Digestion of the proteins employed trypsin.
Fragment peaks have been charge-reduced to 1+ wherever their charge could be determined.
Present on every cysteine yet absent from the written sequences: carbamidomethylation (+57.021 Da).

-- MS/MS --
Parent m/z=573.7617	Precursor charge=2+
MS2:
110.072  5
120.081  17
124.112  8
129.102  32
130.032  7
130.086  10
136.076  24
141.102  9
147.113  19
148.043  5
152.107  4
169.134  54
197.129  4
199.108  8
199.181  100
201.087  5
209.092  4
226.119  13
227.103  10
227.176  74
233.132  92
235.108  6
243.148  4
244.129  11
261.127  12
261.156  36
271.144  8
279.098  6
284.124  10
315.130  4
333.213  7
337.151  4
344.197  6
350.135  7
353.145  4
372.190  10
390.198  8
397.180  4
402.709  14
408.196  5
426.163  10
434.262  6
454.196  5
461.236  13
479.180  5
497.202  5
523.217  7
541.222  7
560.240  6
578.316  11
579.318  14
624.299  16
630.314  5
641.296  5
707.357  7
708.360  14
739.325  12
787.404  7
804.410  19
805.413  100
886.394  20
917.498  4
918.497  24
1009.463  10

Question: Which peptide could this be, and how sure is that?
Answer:
1. M(+15.99)IFDYAENK: confident, 99%

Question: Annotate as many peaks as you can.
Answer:
ion	m/z
a2	233.132
y2	261.156
y1-H2O	129.102
imm(Y)	136.076
y7	886.394
y1	147.113
imm(F)	120.081
y5	624.299
y4	461.236
y6	739.325
b2	261.127
y2-NH3	244.129
y3-H2O	372.190
y1-NH3	130.086
internal FDY	426.163
y3	390.198
b4	523.217
internal DYA	350.135
b3-CH4SO	344.197
internal DYAE	479.180
b3	408.196
internal FDYA	497.202
b2-CH4SO	197.129
internal AEN	315.130
y2-H2O	243.148

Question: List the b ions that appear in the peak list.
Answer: b2, b3 and b4.

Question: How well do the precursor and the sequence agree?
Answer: Error in ppm: +2.2 (calculated m/z 573.7604).

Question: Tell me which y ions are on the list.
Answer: y1, y2, y3, y4, y5, y6 and y7.

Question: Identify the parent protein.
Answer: PC4 and SFRS1-interacting protein (LOC118279795, A0A9R0DIN4, Spodoptera frugiperda), residues 53 to 61 (not unique: other genes encoding it, 2).